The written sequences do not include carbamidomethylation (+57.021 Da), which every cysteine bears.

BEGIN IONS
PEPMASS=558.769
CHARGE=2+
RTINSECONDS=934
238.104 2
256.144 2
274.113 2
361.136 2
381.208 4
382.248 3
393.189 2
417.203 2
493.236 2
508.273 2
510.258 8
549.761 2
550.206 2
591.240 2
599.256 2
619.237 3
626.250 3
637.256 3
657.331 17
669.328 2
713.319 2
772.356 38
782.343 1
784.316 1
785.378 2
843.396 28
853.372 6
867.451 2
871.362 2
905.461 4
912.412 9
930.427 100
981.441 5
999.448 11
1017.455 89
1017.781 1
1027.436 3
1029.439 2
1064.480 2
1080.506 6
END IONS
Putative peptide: VSSADFEYAK
Match confidence: near certain, 99%
Mods: none; Elemental formula: C50H73N11O18; Order taken from the database: Y8-K10
What each peak is: 361.136 int SSAD | 381.208 y3 | 493.236 y4-NH3 | 510.258 y4 | 549.761 precursor-H2O++ | 657.331 y5 | 772.356 y6 | 843.396 y7 | 912.412 y8-H2O | 930.427 y8 | 999.448 y9-H2O | 1017.455 y9

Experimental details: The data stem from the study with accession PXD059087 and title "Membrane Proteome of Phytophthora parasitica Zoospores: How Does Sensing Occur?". The sample was sourced from Phytophthora nicotianae. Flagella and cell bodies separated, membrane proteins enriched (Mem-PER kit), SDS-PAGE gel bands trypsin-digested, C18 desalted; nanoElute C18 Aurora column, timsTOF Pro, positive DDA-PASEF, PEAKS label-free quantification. Protease used: trypsin. Recorded on timsTOF Pro.